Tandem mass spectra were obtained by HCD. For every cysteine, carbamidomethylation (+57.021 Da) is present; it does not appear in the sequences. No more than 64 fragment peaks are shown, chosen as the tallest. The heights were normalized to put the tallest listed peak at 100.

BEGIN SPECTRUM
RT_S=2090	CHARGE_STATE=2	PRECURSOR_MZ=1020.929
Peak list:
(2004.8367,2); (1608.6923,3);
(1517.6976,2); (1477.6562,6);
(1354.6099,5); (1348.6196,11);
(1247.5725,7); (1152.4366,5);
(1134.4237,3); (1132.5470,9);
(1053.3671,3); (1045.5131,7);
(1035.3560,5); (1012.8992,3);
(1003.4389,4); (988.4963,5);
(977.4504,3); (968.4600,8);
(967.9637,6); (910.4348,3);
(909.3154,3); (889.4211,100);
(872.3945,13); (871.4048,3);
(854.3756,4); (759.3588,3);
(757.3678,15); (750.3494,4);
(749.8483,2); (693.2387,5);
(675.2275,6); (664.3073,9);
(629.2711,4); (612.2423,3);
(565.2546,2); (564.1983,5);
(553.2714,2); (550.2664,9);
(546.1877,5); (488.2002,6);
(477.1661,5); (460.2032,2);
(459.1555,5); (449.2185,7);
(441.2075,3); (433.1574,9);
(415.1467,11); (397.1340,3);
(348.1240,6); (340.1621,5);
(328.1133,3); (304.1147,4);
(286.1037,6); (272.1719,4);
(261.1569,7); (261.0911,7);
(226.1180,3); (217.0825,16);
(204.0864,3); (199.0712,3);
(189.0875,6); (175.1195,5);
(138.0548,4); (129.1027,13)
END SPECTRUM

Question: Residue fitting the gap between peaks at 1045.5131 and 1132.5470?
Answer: The gap equals 87.0339 and corresponds to serine (S), which has a residue mass of 87.0320.

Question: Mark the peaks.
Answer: 261.1569 = y2 +KN, 449.2185 = y4 +GM, 550.2664 = y5 +T, 664.3073 = y6 +N, 889.4211 = y8 +PQ, 988.4963 = y9 +V, 1045.5131 = y10 +G, 1132.5470 = y11 +S, 1247.5725 = y12 +D, 1348.6196 = y13 +T, 1477.6562 = y14 +E, 1608.6923 = y15 +M, 217.0825 = b2 +SE, 304.1147 = b3 +S, 433.1574 = b4 +E, 564.1983 = b5 +M, 693.2387 = b6 +E, 909.3154 = b8 +TD, 1053.3671 = b10 +SG, 1152.4366 = b11 +V, 871.4048 = y8-H2O, 872.3945 = y8-NH3, 199.0712 = b2-H2O, 286.1037 = b3-H2O, 415.1467 = b4-H2O, 546.1877 = b5-H2O, 675.2275 = b6-H2O, 1035.3560 = b10-H2O, 1134.4237 = b11-H2O, 189.0875 = a2, 226.1180 = PQ internal, 261.0911 = EM internal, 340.1621 = PQN internal, 348.1240 = SEM internal, 441.2075 = PQNT internal, 477.1661 = ESEM internal, 629.2711 = PQNTGM internal

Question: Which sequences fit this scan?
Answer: SESEMETDSGVPQNTGMKN
Match confidence: secure

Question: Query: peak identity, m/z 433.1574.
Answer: m/z 433.1574 corresponds to b4, i.e. the first 4 residues (SESE), charge 1+.

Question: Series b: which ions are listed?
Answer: b2, b3, b4, b5, b6, b8, b10 and b11.

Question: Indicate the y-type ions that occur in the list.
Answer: y2, y4, y5, y6, y8, y9, y10, y11, y12, y13, y14 and y15.